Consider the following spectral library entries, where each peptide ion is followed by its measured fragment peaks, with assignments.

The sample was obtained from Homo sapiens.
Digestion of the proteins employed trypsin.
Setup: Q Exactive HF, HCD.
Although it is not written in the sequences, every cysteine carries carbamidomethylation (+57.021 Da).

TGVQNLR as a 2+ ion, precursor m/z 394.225
101.07/6 (immonium Q)
104.05/8
110.07/3
112.09/2 (immonium R-NH3)
113.07/4
115.05/2
117.10/3
120.08/6
129.10/26 (internal-GV-CO)
130.09/3
131.08/17 (a2)
136.08/4
141.07/2 (b2-H2O)
141.10/2
147.11/7
157.10/5 (internal-GV)
158.10/6
159.08/35 (b2)
175.12/22 (y1)
183.11/4
185.13/3
200.14/2 (internal-VQ-CO)
201.12/28
203.12/20
211.11/2
213.12/4
216.13/2
226.12/2
228.13/7 (internal-VQ)
229.12/5
231.12/4
234.14/7
240.13/5 (b3-H2O)
243.11/3 (internal-QN)
247.11/3
256.65/5
258.14/5 (b3)
261.16/6
265.66/3 (y4++)
271.18/2 (y2-NH3)
285.16/2 (internal-GVQ)
288.20/7 (y2)
315.19/4 (y5++)
333.21/4
374.24/4
385.22/7 (precursor-H2O++)
402.25/30 (y3)
448.24/6
487.32/2
495.27/3
512.29/8 (y4-H2O)
513.28/19 (y4-NH3)
530.30/100 (y4)
541.27/2
558.36/11
560.28/2
561.33/11
575.35/2
629.37/31 (y5)
657.43/3
669.37/3 (y6-NH3)
675.29/3
686.39/44 (y6)
690.38/3
Match probability: 99%

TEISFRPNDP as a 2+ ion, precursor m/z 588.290
101.07/19
102.06/11 (immonium E)
104.05/6
110.07/19
116.07/21 (y1)
120.08/37 (immonium F)
129.10/32
130.09/10
136.08/61
140.07/13
143.12/17
147.11/23
157.13/7
159.08/6
159.11/16
168.07/10
169.13/6
171.11/8
173.13/6 (internal-IS-CO)
175.12/26
185.09/11
185.17/6
187.07/5
187.11/5
197.13/8
199.18/5
201.12/12 (internal-IS)
203.10/79 (a2)
204.13/6
212.10/5 (internal-PN)
213.09/6 (b2-H2O)
215.14/12
216.36/5
216.42/8
221.09/6
230.08/5 (internal-ND)
231.10/100 (b2)
242.15/7
244.17/8
272.17/7
276.14/5
283.14/22
288.20/5
327.13/8 (y3-H2O)
344.18/5 (b3)
375.20/8
442.19/7 (y4)
598.29/8 (y5)
717.33/25
727.33/8
728.34/8 (y6-NH3)
734.39/5 (b6)
737.35/8
745.37/14 (y6)
830.42/28
832.40/55 (y7)
848.38/8
865.40/7
903.47/5
945.48/53 (b8)
988.51/8
1004.46/5
1060.52/12 (b9)
1061.50/7
Match probability: 99%